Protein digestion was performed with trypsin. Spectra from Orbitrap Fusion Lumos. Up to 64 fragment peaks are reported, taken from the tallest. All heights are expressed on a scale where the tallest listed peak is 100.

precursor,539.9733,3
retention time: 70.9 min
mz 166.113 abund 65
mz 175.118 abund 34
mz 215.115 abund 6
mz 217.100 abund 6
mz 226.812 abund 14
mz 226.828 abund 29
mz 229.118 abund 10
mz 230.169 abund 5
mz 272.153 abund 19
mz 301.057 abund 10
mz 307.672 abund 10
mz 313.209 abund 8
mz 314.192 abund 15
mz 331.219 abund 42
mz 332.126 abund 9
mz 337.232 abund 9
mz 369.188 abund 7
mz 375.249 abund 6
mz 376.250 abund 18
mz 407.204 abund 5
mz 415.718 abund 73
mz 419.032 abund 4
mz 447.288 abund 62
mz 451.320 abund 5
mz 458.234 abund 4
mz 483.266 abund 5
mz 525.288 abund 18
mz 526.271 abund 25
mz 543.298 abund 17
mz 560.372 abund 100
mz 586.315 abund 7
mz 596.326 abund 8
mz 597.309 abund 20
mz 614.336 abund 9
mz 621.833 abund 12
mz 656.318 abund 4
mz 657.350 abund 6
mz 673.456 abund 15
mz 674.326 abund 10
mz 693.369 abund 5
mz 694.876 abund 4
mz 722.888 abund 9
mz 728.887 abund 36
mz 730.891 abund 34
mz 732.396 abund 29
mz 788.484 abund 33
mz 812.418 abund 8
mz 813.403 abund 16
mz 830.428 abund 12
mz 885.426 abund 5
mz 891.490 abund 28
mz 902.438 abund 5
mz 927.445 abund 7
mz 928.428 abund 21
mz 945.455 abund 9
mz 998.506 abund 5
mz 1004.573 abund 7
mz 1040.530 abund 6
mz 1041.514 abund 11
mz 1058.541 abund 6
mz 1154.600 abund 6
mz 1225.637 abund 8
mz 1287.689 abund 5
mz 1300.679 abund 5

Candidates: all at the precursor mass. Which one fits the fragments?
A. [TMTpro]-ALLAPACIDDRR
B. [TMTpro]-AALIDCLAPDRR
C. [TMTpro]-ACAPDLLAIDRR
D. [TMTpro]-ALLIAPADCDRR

[TMTpro]-AALIDCLAPDRR, candidate B. Tally of matched b and y ions: 8 for A, 21 for B, 6 for C and 6 for D.

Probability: 99%
Peaks accounted for: b3 at 560.372 | y7(2+) at 415.718 | y2(2+) at 166.113 | b2 at 447.288 | y2 at 331.219 | y1 at 175.118 | b5 at 788.484 | b6 at 891.490 | y4-NH3 at 526.271 | y8-NH3 at 928.428 | y5-NH3 at 597.309 | y4(2+) at 272.153 | b1 at 376.250 | y4-H2O at 525.288 | y4 at 543.298 | y7-NH3 at 813.403 | b4 at 673.456 | y2-NH3 at 314.192 | y7 at 830.428 | y11(2+) at 621.833 | y9-NH3 at 1041.514 | y5(2+) at 307.672 | internal ID at 229.118 | y8 at 945.455 | internal IDC at 332.126 | y5 at 614.336 | y5-H2O at 596.326 | y2-H2O at 313.209 | y7-H2O at 812.418 | y11-NH3 at 1225.637 | b7 at 1004.573 | y10(2+) at 586.315 | internal PDR at 369.188 | y8-H2O at 927.445 | y10-NH3 at 1154.600 | y9-H2O at 1040.530 | internal CL at 217.100 | y3-NH3(2+) at 215.115 | y9 at 1058.541 | b10 at 1287.689 | y7-NH3(2+) at 407.204